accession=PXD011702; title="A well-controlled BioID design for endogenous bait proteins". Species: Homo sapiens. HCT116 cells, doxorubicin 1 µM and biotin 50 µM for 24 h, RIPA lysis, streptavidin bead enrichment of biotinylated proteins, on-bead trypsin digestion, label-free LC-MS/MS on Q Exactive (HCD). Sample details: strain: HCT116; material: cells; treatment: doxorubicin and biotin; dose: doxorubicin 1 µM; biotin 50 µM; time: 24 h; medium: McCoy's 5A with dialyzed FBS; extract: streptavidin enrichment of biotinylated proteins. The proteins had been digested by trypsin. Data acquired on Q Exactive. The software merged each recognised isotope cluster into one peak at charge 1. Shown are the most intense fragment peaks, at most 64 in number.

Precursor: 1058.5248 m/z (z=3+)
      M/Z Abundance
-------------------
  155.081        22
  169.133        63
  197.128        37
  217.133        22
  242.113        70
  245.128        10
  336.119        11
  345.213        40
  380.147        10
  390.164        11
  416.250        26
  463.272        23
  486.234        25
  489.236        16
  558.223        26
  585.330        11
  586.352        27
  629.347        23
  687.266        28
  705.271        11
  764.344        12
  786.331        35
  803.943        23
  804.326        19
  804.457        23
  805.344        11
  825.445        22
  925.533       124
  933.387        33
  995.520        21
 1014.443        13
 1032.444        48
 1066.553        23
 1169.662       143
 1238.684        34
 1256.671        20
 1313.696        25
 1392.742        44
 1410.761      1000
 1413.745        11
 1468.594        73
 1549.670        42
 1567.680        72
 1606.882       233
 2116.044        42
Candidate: EEGPYEVEVTYDGVPVPGSPFPLEAVAPTK
Estimated probability: 90%
Modified residues: none
Chemical formula: C146H217N31O48
Calculated monoisotopic mass: 3172.5492 Da
Precursor mass error: +1.1 ppm
Share of listed intensity explained: 93%
Backbone bonds with an ion: 14 of 29
Source protein: Filamin-A (FLNA, P21333)
Order not fixed by the main ion series: E1-E6, T10-G13, P15-V16, P20-F21, P22-E24, A25-V26, P28-K30
Identified fragments: 345.213 y3 +PTK, 416.250 y4 +A, 586.352 y6 +AV, 925.533 y9 +PLE, 463.272 y9^2+, 1169.662 y11 +PF, 585.330 y11^2+, 1256.671 y12 +S, 1313.696 y13 +G, 1410.761 y14 +P, 1606.882 y16 +PV, 803.943 y16^2+, 705.271 b6, 804.326 b7 +V, 933.387 b8 +E, 1032.444 b9 +V, 1468.594 b13, 1567.680 b14 +V, 1238.684 y12-H2O, 1392.742 y14-H2O, 558.223 b5-H2O, 687.266 b6-H2O, 786.331 b7-H2O, 1014.443 b9-H2O, 1549.670 b14-H2O, 155.081 int. GP, 169.133 int. VP-CO, 197.128 int. VP, 217.133 int. PF-CO, 242.113 int. PGS, 245.128 int. PF, 336.119 int. YDG, 380.147 int. TYD, 390.164 int. PYE, 486.234 int. PGSPF, 489.236 int. PYEV